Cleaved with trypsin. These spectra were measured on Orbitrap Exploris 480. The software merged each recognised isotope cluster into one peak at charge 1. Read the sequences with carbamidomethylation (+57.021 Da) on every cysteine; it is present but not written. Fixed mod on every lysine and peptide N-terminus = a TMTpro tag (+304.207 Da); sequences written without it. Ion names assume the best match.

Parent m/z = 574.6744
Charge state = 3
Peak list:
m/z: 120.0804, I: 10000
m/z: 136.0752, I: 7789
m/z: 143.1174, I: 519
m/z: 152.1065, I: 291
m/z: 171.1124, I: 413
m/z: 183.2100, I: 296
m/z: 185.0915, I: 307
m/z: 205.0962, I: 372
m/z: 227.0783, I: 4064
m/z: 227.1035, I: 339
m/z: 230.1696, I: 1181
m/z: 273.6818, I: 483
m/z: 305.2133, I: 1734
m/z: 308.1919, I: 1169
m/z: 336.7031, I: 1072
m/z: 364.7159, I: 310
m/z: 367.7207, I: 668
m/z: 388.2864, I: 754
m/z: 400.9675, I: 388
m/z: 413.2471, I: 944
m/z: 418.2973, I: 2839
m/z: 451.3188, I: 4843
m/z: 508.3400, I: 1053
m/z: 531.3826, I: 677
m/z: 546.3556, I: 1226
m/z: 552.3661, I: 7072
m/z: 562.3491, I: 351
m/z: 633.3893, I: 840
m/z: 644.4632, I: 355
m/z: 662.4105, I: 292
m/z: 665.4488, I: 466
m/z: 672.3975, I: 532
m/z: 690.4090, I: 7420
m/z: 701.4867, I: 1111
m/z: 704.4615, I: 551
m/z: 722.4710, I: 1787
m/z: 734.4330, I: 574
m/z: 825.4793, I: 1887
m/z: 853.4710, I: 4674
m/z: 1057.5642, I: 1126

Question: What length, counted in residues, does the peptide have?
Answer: The peptide is 10 residues long.

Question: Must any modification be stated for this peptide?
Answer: Modifications to report: none.

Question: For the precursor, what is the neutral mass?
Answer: That works out to 1721.001 Da: (m/z − 1.00728) × 3.

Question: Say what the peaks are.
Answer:
F immonium 120.08
Y immonium 136.08
b4 690.41
y2 552.37
y1 451.32
b5 853.47
b1 418.30
a5 825.48
y4 722.47
cleaved tag 305.21
b2 546.36
b7 1057.56
b3 633.39
y4-H2O 704.46
b4-H2O 672.40
internal-GL-CO 143.12
y3 665.45
internal-GL 171.11
internal-FG 205.10
a4 662.41

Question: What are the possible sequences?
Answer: LQSGYFGLTK (secure)

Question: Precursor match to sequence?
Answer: Referenced to the computed m/z of 574.6742, the error is +0.3 ppm.

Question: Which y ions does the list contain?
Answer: y1, y2, y3 and y4.

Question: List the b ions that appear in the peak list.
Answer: b1, b2, b3, b4, b5 and b7.